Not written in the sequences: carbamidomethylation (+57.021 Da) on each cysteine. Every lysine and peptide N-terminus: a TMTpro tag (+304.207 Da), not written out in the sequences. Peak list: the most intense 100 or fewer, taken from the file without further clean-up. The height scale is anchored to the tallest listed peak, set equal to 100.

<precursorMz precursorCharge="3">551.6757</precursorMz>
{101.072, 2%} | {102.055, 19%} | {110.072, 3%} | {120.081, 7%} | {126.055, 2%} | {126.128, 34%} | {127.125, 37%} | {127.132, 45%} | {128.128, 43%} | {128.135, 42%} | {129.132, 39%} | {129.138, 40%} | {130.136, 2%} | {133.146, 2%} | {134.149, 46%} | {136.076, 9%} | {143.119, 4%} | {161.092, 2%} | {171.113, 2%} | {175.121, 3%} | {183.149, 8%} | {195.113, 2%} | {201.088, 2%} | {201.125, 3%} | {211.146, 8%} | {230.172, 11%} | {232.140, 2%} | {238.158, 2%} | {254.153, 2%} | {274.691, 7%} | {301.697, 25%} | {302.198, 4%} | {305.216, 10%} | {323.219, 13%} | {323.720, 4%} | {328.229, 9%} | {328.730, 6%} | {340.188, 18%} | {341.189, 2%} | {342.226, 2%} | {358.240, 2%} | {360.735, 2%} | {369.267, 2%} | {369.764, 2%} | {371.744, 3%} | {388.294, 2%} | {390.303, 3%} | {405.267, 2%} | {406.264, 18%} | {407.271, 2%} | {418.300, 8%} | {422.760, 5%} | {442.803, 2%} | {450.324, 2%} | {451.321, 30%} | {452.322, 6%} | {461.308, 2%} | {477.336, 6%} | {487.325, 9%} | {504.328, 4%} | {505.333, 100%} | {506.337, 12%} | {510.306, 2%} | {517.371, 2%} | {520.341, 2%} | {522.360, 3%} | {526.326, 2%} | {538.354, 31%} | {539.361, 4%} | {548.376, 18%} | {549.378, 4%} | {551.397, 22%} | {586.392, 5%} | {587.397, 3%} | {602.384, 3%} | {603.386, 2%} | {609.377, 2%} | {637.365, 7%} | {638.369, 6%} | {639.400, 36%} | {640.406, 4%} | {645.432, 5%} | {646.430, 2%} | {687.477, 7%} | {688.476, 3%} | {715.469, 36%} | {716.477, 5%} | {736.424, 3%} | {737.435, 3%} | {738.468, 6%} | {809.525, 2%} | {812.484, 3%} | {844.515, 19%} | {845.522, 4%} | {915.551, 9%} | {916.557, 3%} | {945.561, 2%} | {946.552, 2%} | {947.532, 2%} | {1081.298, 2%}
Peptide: TVPIEAVTSK
Conf.: confident, 99%
Molecular formula: C62[13C]14H131N13[15N]4O22 | Calculated monoisotopic mass: 1652.0006 Da | Error: +2.8 ppm | Intensity explained: 75% | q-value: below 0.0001 | Protein match: Src substrate cortactin (Cttn, Q60598) | Residues: 337-346 | Species: Mus musculus | Measured neutral mass: 1652.005 Da | Residues the ladder does not order: none
Identified fragments: b2 (505.333), reporter ion (134.149), reporter ion (127.132), reporter ion (128.128), reporter ion (128.135), reporter ion (129.138), reporter ion (129.132), reporter ion (127.125), b4 (715.469), y3 (639.400), reporter ion (126.128), y2 (538.354), y1 (451.321), b5 (844.515), immonium E (102.055), b1 (406.264), PIE internal (340.188), b2 isotope (506.337), tag ion (305.216), b2-H2O (487.325), b6 (915.551), PI internal (211.146), PI-CO internal (183.149), a4 (687.477), a2 (477.336), y1 isotope (452.322), y4 (738.468), b4 isotope (716.477), y2 isotope (539.361), y3 isotope (640.406), b5 isotope (845.522), AV-CO internal (143.119), b3 (602.384), VT internal (201.125), b6 isotope (916.557), a4 isotope (688.476), y4-H2O++ (360.735), PIE internal isotope (341.189), reporter ion (130.136), y2-H2O (520.341), y7++ (526.326), b3 isotope (603.386), reporter ion (133.146), b1 isotope (407.271), EA internal (201.088), AV internal (171.113)

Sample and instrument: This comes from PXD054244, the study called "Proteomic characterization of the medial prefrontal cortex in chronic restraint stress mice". The sample under study is from Mus musculus. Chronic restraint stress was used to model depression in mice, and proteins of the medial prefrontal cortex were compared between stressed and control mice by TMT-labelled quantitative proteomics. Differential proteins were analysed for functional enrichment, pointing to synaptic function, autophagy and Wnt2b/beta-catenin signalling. Sample conditions: material: medial prefrontal cortex. Enzyme: trypsin. Mass spectrometer used: Orbitrap Fusion Lumos.